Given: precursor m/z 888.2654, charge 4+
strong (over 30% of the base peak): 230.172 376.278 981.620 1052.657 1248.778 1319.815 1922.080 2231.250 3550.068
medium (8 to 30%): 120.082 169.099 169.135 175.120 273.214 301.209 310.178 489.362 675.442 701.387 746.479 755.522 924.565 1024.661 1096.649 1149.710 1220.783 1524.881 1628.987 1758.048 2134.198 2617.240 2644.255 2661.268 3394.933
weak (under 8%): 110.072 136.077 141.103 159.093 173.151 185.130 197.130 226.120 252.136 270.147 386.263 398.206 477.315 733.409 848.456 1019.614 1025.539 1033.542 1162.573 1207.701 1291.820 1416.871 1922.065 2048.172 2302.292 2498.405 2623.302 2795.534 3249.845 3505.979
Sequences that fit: no peptide assigned
Neutral mass: 3549.032 Da

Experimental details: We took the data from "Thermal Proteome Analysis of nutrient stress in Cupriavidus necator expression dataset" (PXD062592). The biological source of the sample is Cupriavidus necator H16. Sample details: strain: H16; material: cells. Digestion was done with trypsin. Spectra were acquired on Q Exactive. Charge deconvolution was applied to those fragments whose charge was readable.